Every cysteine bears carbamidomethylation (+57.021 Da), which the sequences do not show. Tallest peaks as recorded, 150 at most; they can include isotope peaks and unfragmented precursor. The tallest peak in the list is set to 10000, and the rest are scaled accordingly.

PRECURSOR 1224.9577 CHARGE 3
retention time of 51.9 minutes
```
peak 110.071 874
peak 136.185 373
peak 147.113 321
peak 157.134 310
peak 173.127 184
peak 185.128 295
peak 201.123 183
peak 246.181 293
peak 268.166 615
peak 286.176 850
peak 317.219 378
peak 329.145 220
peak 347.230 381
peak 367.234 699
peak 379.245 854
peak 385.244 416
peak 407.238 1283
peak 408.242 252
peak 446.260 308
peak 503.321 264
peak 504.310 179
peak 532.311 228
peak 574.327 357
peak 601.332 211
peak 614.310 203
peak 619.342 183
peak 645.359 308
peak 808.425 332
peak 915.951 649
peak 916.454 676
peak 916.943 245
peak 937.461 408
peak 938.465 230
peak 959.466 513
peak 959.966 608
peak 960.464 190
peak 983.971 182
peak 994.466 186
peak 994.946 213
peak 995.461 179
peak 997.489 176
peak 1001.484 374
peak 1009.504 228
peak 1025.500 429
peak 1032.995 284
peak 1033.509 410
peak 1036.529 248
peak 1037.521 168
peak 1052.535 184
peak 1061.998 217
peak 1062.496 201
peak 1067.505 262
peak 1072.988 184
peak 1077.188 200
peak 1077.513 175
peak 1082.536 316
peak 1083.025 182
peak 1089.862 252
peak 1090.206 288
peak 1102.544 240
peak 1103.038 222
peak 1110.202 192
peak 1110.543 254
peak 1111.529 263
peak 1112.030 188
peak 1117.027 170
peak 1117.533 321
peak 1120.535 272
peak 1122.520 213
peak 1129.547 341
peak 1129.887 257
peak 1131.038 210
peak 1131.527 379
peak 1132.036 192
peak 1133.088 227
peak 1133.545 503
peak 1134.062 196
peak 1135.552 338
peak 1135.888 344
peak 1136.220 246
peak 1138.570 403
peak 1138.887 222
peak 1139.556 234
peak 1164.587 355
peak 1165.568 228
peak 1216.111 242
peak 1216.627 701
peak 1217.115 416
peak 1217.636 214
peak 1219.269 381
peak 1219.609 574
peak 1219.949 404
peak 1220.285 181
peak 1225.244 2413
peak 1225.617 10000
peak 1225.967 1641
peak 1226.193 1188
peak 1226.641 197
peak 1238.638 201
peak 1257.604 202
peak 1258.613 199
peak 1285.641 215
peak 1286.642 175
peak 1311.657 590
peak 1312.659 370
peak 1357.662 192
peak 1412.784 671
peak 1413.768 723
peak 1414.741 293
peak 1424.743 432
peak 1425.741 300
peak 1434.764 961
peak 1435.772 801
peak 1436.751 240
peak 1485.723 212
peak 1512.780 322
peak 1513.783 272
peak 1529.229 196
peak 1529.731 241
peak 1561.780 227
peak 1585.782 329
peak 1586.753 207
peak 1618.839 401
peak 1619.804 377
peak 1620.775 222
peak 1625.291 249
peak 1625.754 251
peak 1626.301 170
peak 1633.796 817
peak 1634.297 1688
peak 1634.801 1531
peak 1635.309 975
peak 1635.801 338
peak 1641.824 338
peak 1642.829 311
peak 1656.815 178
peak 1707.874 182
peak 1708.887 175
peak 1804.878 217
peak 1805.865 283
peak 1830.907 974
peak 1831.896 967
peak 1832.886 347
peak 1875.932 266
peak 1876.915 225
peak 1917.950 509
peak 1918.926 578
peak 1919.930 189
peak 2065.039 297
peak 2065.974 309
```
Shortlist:
1. LGVHPLSCHGWILGEHGDSSVPVWSGVNVAGVSLK with a sodium ion in place of a proton (+21.982 Da); the site is not settled: 0.40
Precursor neutral mass: 3671.851 Da
Interpreted peaks: imm. H 110.071, y1 147.113, y3 347.230, a4 379.245, b4 407.238, b4 isotope 408.242, y5 503.321, b18 2+ 994.466, b9 1001.484, b21 2+ 1131.038, precursor-NH3 3+ 1219.269, precursor-NH3 3+ isotope 1219.609, precursor-NH3 3+ 2nd isotope 1219.949, precursor-NH3 3+ 3rd isotope 1220.285, b12 1357.662, y14 1412.784, b30 2+ 1585.782, y31 2+ 1633.796, y31 2+ isotope 1634.297, y31 2+ 2nd isotope 1634.801, y31 2+ 3rd isotope 1635.309, b15 1656.815, y18-H2O 1804.878, y18-NH3 1805.865

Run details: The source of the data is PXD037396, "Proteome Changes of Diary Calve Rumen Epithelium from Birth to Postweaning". Sample organism: Bos taurus. Sample details: strain: Holstein; material: rumen epithelium. Peptides were generated by digestion with trypsin. How were the spectra acquired? On Q Exactive HF, using HCD.